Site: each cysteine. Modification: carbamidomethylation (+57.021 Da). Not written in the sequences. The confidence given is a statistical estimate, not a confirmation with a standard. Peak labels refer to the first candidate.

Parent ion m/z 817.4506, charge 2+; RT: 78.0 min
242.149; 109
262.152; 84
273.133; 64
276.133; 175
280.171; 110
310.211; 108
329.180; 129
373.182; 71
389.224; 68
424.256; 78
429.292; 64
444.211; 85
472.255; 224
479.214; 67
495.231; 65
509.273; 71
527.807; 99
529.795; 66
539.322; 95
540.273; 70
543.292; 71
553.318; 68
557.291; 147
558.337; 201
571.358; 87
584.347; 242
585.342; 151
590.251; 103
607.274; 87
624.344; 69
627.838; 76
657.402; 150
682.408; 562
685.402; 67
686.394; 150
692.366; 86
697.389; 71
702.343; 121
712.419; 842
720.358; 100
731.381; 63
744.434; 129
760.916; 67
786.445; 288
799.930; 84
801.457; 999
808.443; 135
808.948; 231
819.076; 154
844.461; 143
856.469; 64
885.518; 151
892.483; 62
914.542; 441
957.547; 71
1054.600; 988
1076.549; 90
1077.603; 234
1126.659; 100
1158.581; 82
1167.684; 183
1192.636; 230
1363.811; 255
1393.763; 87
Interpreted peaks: 801.457 [y8] | 914.542 [y9] | 1077.603 [y10] | 808.948 [precursor-H2O^2 M+1] | 1192.636 [y11] | 558.337 [y5] | 657.402 [y6] | 557.291 [b5] | 808.443 [precursor-H2O^2] | 329.180 [b3] | 744.434 [y7] | 702.343 [b6-H2O] | 242.149 [b2] | 720.358 [b6] | 1076.549 [b10] | 444.211 [internal QSLD] | 424.256 [b4-H2O] | 540.273 [b5-NH3] | 479.214 [internal SLDY] | 760.916 [y14^2]
Top hit: LQSLDYLGSVAAQLR
Conf.: 99%
Not ruled out: nothing close
Molecular formula: C72H120N20O23
Calculated mass: 1632.8835 Da
Backbone bonds with an ion: 10 of 14
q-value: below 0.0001
Precursor neutral mass: 1632.887 Da

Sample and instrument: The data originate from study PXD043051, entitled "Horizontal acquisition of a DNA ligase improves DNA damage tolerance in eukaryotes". Derived from Adineta vaga. Peptides were generated by digestion with trypsin. Acquired on timsTOF Pro.